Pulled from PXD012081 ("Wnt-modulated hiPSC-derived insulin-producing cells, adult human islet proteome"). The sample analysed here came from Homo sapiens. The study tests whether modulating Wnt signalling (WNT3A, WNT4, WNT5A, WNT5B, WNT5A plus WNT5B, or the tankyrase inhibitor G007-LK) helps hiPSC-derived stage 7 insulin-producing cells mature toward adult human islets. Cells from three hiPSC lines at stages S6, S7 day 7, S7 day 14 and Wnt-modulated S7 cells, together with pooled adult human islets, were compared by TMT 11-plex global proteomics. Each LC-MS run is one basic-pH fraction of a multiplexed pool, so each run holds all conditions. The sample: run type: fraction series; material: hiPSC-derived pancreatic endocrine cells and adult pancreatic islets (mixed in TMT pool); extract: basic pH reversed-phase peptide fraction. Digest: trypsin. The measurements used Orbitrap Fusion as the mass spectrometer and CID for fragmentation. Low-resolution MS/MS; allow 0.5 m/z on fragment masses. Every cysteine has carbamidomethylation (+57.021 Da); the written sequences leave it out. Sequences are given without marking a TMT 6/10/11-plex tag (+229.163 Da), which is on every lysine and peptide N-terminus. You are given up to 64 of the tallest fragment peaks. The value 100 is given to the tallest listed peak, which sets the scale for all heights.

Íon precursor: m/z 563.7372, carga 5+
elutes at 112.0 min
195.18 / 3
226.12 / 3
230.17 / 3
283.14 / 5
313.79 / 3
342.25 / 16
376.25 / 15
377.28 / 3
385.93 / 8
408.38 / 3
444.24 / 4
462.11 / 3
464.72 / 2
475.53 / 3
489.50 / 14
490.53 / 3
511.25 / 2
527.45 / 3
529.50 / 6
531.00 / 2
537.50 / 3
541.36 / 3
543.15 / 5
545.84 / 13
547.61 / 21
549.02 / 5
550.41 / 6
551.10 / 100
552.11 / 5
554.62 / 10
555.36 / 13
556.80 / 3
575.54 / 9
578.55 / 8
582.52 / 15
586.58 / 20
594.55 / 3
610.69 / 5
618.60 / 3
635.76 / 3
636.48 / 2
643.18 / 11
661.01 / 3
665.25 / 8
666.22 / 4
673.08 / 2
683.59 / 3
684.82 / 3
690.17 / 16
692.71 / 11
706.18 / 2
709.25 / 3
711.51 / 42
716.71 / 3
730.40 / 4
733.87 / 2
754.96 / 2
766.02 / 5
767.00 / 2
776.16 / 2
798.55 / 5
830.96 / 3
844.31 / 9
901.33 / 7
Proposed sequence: DLKLENLM[Oxidation]LDKDGHIK
Match confidence: 85%
Runners-up: DIKLENLM[Oxidation]LDKDGHIK (prob. 10%)
I/L variants: identical fragment masses.
PTMs: oxidation on M8 | Calculated mass: 2813.6496 Da | Precursor mass error: -0.0 ppm | Explained intensity: 29% | Bond coverage: 7 of 15 | Observed mass: 2813.650 Da
Fragment ions under the best match:
711.51,b12+++
586.58,b6++
342.25,y4++
376.25,y1+
489.50,y2+
643.18,b7++
692.71,y8++
578.55,y6++
766.02,y9++
377.28,y1+ 13C
490.53,y2+ 13C